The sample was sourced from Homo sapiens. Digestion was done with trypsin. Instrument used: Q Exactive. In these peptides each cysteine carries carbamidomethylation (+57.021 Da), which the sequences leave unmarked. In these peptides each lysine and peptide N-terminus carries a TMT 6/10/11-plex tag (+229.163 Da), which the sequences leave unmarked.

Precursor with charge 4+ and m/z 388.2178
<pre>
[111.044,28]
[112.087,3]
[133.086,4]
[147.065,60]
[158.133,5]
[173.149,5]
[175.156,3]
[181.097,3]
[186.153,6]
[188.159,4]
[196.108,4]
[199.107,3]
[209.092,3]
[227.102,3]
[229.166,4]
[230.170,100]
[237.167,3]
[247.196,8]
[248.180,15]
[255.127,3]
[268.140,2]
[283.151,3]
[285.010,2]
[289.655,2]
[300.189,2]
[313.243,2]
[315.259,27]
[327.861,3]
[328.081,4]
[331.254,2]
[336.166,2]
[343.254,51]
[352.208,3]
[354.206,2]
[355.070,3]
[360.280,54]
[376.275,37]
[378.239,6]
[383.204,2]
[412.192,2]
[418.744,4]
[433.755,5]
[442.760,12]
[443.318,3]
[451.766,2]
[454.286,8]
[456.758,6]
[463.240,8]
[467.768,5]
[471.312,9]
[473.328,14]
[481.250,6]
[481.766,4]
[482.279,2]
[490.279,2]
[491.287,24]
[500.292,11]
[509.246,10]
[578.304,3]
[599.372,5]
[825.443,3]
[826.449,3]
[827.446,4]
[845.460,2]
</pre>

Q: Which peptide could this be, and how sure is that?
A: LQPERGS[+79.9663]PK
ID confidence: 99%
Not ruled out: n/a

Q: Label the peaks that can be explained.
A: {"intact tag": 230.170, "b1": 343.254, "y1": 376.275, "a1": 315.259, "y7-H3PO4++": 491.287, "y2": 473.328, "y6-H3PO4++": 442.760, "b2": 471.312, "b2-NH3": 454.286, "y5-H3PO4++": 378.239, "y4-H3PO4": 599.372, "b5-NH3++": 418.744, "immonium R-NH3": 112.087, "y2++": 237.167, "a2": 443.318, "int PER": 383.204, "y4-H3PO4++": 300.189, "b7-H3PO4++": 490.279}

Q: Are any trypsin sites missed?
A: n = 1; after R5.